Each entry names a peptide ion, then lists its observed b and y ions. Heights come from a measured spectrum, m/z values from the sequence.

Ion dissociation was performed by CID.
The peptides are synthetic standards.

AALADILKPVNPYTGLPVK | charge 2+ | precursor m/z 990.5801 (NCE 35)
productMz: 327.203 | abundance: 0.4 | id: b4
productMz: 343.234 | abundance: 2.9 | id: y3
productMz: 442.230 | abundance: 4.5 | id: b5
productMz: 447.276 | abundance: 0.6 | id: b9^2
productMz: 456.318 | abundance: 1.3 | id: y4
productMz: 513.340 | abundance: 3.4 | id: y5
productMz: 555.314 | abundance: 13.7 | id: b6
productMz: 602.358 | abundance: 0.5 | id: b12^2
productMz: 614.387 | abundance: 3.2 | id: y6
productMz: 656.885 | abundance: 5.6 | id: y12^2
productMz: 668.398 | abundance: 14.2 | id: b7
productMz: 713.427 | abundance: 2.1 | id: y13^2
productMz: 734.414 | abundance: 1.3 | id: b14^2
productMz: 762.925 | abundance: 6.6 | id: b15^2
productMz: 769.969 | abundance: 3.8 | id: y14^2
productMz: 777.451 | abundance: 2.7 | id: y7
productMz: 796.493 | abundance: 5.7 | id: b8
productMz: 819.467 | abundance: 2.1 | id: b16^2
productMz: 827.482 | abundance: 3.7 | id: y15^2
productMz: 863.001 | abundance: 4.2 | id: y16^2
productMz: 874.503 | abundance: 14.2 | id: y8
productMz: 917.527 | abundance: 1.8 | id: b18^2
productMz: 919.543 | abundance: 3.7 | id: y17^2
productMz: 955.062 | abundance: 7.0 | id: y18^2
productMz: 992.614 | abundance: 0.4 | id: b10
productMz: 1087.615 | abundance: 5.6 | id: y10
productMz: 1106.657 | abundance: 5.1 | id: b11
productMz: 1184.667 | abundance: 100.0 | id: y11
productMz: 1203.710 | abundance: 1.8 | id: b12
productMz: 1312.762 | abundance: 28.3 | id: y12
productMz: 1366.773 | abundance: 2.8 | id: b13
productMz: 1425.846 | abundance: 18.1 | id: y13
productMz: 1467.821 | abundance: 3.0 | id: b14
productMz: 1524.842 | abundance: 1.8 | id: b15
productMz: 1538.930 | abundance: 3.2 | id: y14
productMz: 1637.926 | abundance: 14.5 | id: b16
productMz: 1653.957 | abundance: 1.3 | id: y15
productMz: 1834.047 | abundance: 3.5 | id: b18
productMz: 1909.116 | abundance: 0.4 | id: y18

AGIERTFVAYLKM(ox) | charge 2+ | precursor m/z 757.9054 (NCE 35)
productMz: 242.150 | abundance: 4.7 | id: b3
productMz: 294.148 | abundance: 10.8 | id: y2
productMz: 371.193 | abundance: 0.3 | id: b4
productMz: 388.208 | abundance: 0.2 | id: b7^2
productMz: 407.232 | abundance: 10.3 | id: y3
productMz: 437.743 | abundance: 1.0 | id: b8^2
productMz: 444.238 | abundance: 0.2 | id: y7^2
productMz: 473.261 | abundance: 3.2 | id: b9^2
productMz: 527.294 | abundance: 2.7 | id: b5
productMz: 554.793 | abundance: 9.0 | id: b10^2
productMz: 570.296 | abundance: 8.9 | id: y4
productMz: 572.813 | abundance: 4.3 | id: y9^2
productMz: 611.335 | abundance: 4.2 | id: b11^2
productMz: 628.341 | abundance: 2.4 | id: b6
productMz: 637.334 | abundance: 1.6 | id: y10^2
productMz: 641.333 | abundance: 12.8 | id: y5
productMz: 675.382 | abundance: 4.2 | id: b12^2
productMz: 722.387 | abundance: 1.7 | id: y12^2
productMz: 740.401 | abundance: 8.4 | id: y6
productMz: 775.410 | abundance: 6.0 | id: b7
productMz: 874.478 | abundance: 31.5 | id: b8
productMz: 887.470 | abundance: 1.6 | id: y7
productMz: 945.515 | abundance: 39.6 | id: b9
productMz: 988.517 | abundance: 2.4 | id: y8
productMz: 1108.579 | abundance: 62.9 | id: b10
productMz: 1144.618 | abundance: 1.1 | id: y9
productMz: 1221.663 | abundance: 100.0 | id: b11
productMz: 1273.661 | abundance: 0.4 | id: y10
productMz: 1349.758 | abundance: 12.6 | id: b12

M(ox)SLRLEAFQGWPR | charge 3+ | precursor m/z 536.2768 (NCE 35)
productMz: 175.119 | abundance: 1.6 | id: y1
productMz: 229.629 | abundance: 0.4 | id: y3^2
productMz: 235.075 | abundance: 2.1 | id: b2
productMz: 252.634 | abundance: 0.5 | id: b4^2
productMz: 258.140 | abundance: 0.5 | id: y4^2
productMz: 272.172 | abundance: 18.8 | id: y2
productMz: 309.176 | abundance: 0.9 | id: b5^2
productMz: 322.169 | abundance: 7.0 | id: y5^2
productMz: 348.159 | abundance: 2.1 | id: b3
productMz: 373.697 | abundance: 8.5 | id: b6^2
productMz: 395.703 | abundance: 10.4 | id: y6^2
productMz: 409.215 | abundance: 15.0 | id: b7^2
productMz: 431.222 | abundance: 3.5 | id: y7^2
productMz: 458.251 | abundance: 14.0 | id: y3
productMz: 482.750 | abundance: 18.7 | id: b8^2
productMz: 495.743 | abundance: 1.0 | id: y8^2
productMz: 504.260 | abundance: 3.3 | id: b4
productMz: 515.273 | abundance: 100.0 | id: y4
productMz: 546.779 | abundance: 10.1 | id: b9^2
productMz: 552.285 | abundance: 0.8 | id: y9^2
productMz: 575.290 | abundance: 14.0 | id: b10^2
productMz: 617.344 | abundance: 2.7 | id: b5
productMz: 630.336 | abundance: 4.7 | id: y10^2
productMz: 643.331 | abundance: 28.3 | id: y5
productMz: 668.329 | abundance: 15.2 | id: b11^2
productMz: 686.878 | abundance: 5.4 | id: y11^2
productMz: 716.856 | abundance: 2.0 | id: b12^2
productMz: 730.394 | abundance: 6.7 | id: y12^2
productMz: 746.387 | abundance: 10.1 | id: b6
productMz: 790.399 | abundance: 6.2 | id: y6
productMz: 817.424 | abundance: 22.8 | id: b7
productMz: 861.437 | abundance: 4.6 | id: y7
productMz: 964.492 | abundance: 8.4 | id: b8
productMz: 990.479 | abundance: 0.2 | id: y8
productMz: 1092.551 | abundance: 0.6 | id: b9
productMz: 1149.572 | abundance: 1.5 | id: b10

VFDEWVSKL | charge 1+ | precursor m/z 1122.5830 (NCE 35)
productMz: 347.229 | abundance: 4.7 | id: y3
productMz: 362.171 | abundance: 4.8 | id: b3
productMz: 446.297 | abundance: 21.0 | id: y4
productMz: 491.214 | abundance: 11.7 | id: b4
productMz: 632.377 | abundance: 60.5 | id: y5
productMz: 677.293 | abundance: 77.0 | id: b5
productMz: 761.419 | abundance: 41.5 | id: y6
productMz: 776.361 | abundance: 92.5 | id: b6
productMz: 863.393 | abundance: 26.6 | id: b7
productMz: 876.446 | abundance: 13.5 | id: y7
productMz: 991.488 | abundance: 100.0 | id: b8
productMz: 1023.515 | abundance: 4.2 | id: y8

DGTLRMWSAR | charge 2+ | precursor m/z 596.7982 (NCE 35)
productMz: 173.056 | abundance: 0.1 | id: b2
productMz: 175.119 | abundance: 1.0 | id: y1
productMz: 246.156 | abundance: 0.6 | id: y2
productMz: 272.148 | abundance: 0.3 | id: b5^2
productMz: 274.103 | abundance: 0.6 | id: b3
productMz: 333.188 | abundance: 1.4 | id: y3
productMz: 387.187 | abundance: 0.4 | id: b4
productMz: 403.708 | abundance: 0.4 | id: y6^2
productMz: 460.250 | abundance: 0.8 | id: y7^2
productMz: 474.224 | abundance: 0.5 | id: b8^2
productMz: 509.742 | abundance: 1.0 | id: b9^2
productMz: 510.774 | abundance: 0.8 | id: y8^2
productMz: 519.267 | abundance: 2.1 | id: y4
productMz: 539.285 | abundance: 100.0 | id: y9^2
productMz: 543.289 | abundance: 1.8 | id: b5
productMz: 650.308 | abundance: 3.9 | id: y5
productMz: 674.329 | abundance: 0.9 | id: b6
productMz: 806.409 | abundance: 0.2 | id: y6
productMz: 860.408 | abundance: 2.1 | id: b7
productMz: 919.493 | abundance: 0.2 | id: y7
productMz: 947.440 | abundance: 1.1 | id: b8
productMz: 1018.477 | abundance: 3.3 | id: b9
productMz: 1020.541 | abundance: 0.2 | id: y8
productMz: 1077.562 | abundance: 0.1 | id: y9

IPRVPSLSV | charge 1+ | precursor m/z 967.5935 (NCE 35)
productMz: 318.202 | abundance: 0.8 | id: y3
productMz: 367.245 | abundance: 35.8 | id: b3
productMz: 405.234 | abundance: 1.5 | id: y4
productMz: 466.314 | abundance: 32.6 | id: b4
productMz: 502.287 | abundance: 36.3 | id: y5
productMz: 563.366 | abundance: 1.7 | id: b5
productMz: 601.356 | abundance: 15.5 | id: y6
productMz: 650.398 | abundance: 7.1 | id: b6
productMz: 757.457 | abundance: 100.0 | id: y7
productMz: 763.482 | abundance: 47.4 | id: b7
productMz: 850.515 | abundance: 70.2 | id: b8
productMz: 854.509 | abundance: 17.9 | id: y8

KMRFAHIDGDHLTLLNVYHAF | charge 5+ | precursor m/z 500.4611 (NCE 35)
productMz: 166.086 | abundance: 5.8 | id: y1
productMz: 188.442 | abundance: 0.2 | id: b4^3
productMz: 208.626 | abundance: 0.2 | id: b3^2
productMz: 212.121 | abundance: 0.4 | id: b5^3
productMz: 237.123 | abundance: 1.4 | id: y2
productMz: 257.808 | abundance: 1.1 | id: b6^3
productMz: 260.143 | abundance: 0.3 | id: b2
productMz: 269.126 | abundance: 1.8 | id: y4^2
productMz: 282.160 | abundance: 0.9 | id: b4^2
productMz: 295.502 | abundance: 0.6 | id: b7^3
productMz: 317.678 | abundance: 0.6 | id: b5^2
productMz: 318.661 | abundance: 5.6 | id: y5^2
productMz: 333.845 | abundance: 3.7 | id: b8^3
productMz: 374.182 | abundance: 6.8 | id: y3
productMz: 375.682 | abundance: 10.4 | id: y6^2
productMz: 386.208 | abundance: 3.4 | id: b6^2
productMz: 391.194 | abundance: 2.7 | id: b10^3
productMz: 416.244 | abundance: 1.8 | id: b3
productMz: 432.224 | abundance: 2.7 | id: y7^2
productMz: 436.880 | abundance: 3.2 | id: b11^3
productMz: 442.750 | abundance: 3.5 | id: b7^2
productMz: 443.243 | abundance: 3.5 | id: y11^3
productMz: 474.575 | abundance: 2.4 | id: b12^3
productMz: 481.586 | abundance: 11.0 | id: y12^3
productMz: 508.258 | abundance: 3.5 | id: b13^3
productMz: 528.774 | abundance: 1.3 | id: b9^2
productMz: 537.246 | abundance: 44.1 | id: y4
productMz: 538.935 | abundance: 4.5 | id: y14^3
productMz: 539.290 | abundance: 4.5 | id: y9^2
productMz: 545.952 | abundance: 30.6 | id: b14^3
productMz: 563.312 | abundance: 3.0 | id: b4
productMz: 576.630 | abundance: 1.5 | id: y15^3
productMz: 583.647 | abundance: 68.8 | id: b15^3
productMz: 586.287 | abundance: 3.9 | id: b10^2
productMz: 595.832 | abundance: 2.4 | id: y10^2
productMz: 621.661 | abundance: 66.0 | id: b16^3
productMz: 622.316 | abundance: 100.0 | id: y16^3
productMz: 634.349 | abundance: 5.5 | id: b5
productMz: 636.314 | abundance: 22.2 | id: y5
productMz: 645.995 | abundance: 2.4 | id: y17^3
productMz: 654.684 | abundance: 7.0 | id: b17^3
productMz: 654.817 | abundance: 7.0 | id: b11^2
productMz: 664.362 | abundance: 1.8 | id: y11^2
productMz: 711.359 | abundance: 1.6 | id: b12^2
productMz: 750.357 | abundance: 7.4 | id: y6
productMz: 750.386 | abundance: 7.4 | id: y13^2
productMz: 754.725 | abundance: 0.6 | id: b19^3
productMz: 761.883 | abundance: 0.8 | id: b13^2
productMz: 771.408 | abundance: 0.3 | id: b6
productMz: 778.404 | abundance: 0.9 | id: b20^3
productMz: 807.899 | abundance: 0.6 | id: y14^2
productMz: 818.425 | abundance: 1.1 | id: b14^2
productMz: 863.441 | abundance: 0.5 | id: y7
productMz: 864.441 | abundance: 0.6 | id: y15^2
productMz: 874.967 | abundance: 0.5 | id: b15^2
productMz: 884.492 | abundance: 0.2 | id: b7
productMz: 931.988 | abundance: 0.3 | id: b16^2
productMz: 932.971 | abundance: 0.3 | id: y16^2
productMz: 968.489 | abundance: 0.2 | id: y17^2
productMz: 976.525 | abundance: 0.3 | id: y8
productMz: 999.519 | abundance: 0.1 | id: b8
productMz: 1042.023 | abundance: 0.1 | id: y18^2
productMz: 1077.573 | abundance: 0.1 | id: y9

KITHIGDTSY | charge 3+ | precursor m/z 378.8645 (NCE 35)
productMz: 172.121 | abundance: 0.1 | id: b3^2
productMz: 182.081 | abundance: 20.1 | id: y1
productMz: 242.186 | abundance: 0.2 | id: b2
productMz: 269.113 | abundance: 0.5 | id: y2
productMz: 297.192 | abundance: 0.2 | id: b5^2
productMz: 343.234 | abundance: 0.2 | id: b3
productMz: 370.161 | abundance: 0.8 | id: y3
productMz: 383.216 | abundance: 0.1 | id: b7^2
productMz: 433.740 | abundance: 2.7 | id: b8^2
productMz: 447.204 | abundance: 0.6 | id: y8^2
productMz: 477.256 | abundance: 100.0 | id: b9^2
productMz: 480.293 | abundance: 0.2 | id: b4
productMz: 503.746 | abundance: 0.6 | id: y9^2
productMz: 542.209 | abundance: 0.1 | id: y5
productMz: 593.377 | abundance: 0.2 | id: b5
productMz: 650.398 | abundance: 0.1 | id: b6
productMz: 655.293 | abundance: 0.1 | id: y6
productMz: 765.425 | abundance: 0.1 | id: b7
productMz: 866.473 | abundance: 0.1 | id: b8

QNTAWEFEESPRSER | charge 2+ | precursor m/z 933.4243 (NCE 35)
productMz: 304.162 | abundance: 1.1 | id: y2
productMz: 344.156 | abundance: 5.7 | id: b3
productMz: 391.194 | abundance: 10.8 | id: y3
productMz: 415.194 | abundance: 3.9 | id: b4
productMz: 495.236 | abundance: 3.9 | id: y8^2
productMz: 547.295 | abundance: 2.0 | id: y4
productMz: 568.770 | abundance: 35.5 | id: y9^2
productMz: 601.273 | abundance: 17.0 | id: b5
productMz: 633.291 | abundance: 8.6 | id: y10^2
productMz: 644.347 | abundance: 19.3 | id: y5
productMz: 726.331 | abundance: 14.3 | id: y11^2
productMz: 730.315 | abundance: 19.5 | id: b6
productMz: 731.379 | abundance: 100.0 | id: y6
productMz: 738.331 | abundance: 3.0 | id: b12^2
productMz: 761.850 | abundance: 28.8 | id: y12^2
productMz: 781.847 | abundance: 4.0 | id: b13^2
productMz: 812.374 | abundance: 34.4 | id: y13^2
productMz: 846.368 | abundance: 20.2 | id: b14^2
productMz: 860.422 | abundance: 81.1 | id: y7
productMz: 869.395 | abundance: 68.4 | id: y14^2
productMz: 877.384 | abundance: 16.2 | id: b7
productMz: 989.465 | abundance: 31.2 | id: y8
productMz: 1006.427 | abundance: 9.1 | id: b8
productMz: 1135.469 | abundance: 8.2 | id: b9
productMz: 1136.533 | abundance: 35.0 | id: y9
productMz: 1222.501 | abundance: 1.7 | id: b10
productMz: 1265.576 | abundance: 4.5 | id: y10
productMz: 1451.655 | abundance: 1.1 | id: y11
productMz: 1475.655 | abundance: 5.4 | id: b12
productMz: 1691.730 | abundance: 25.9 | id: b14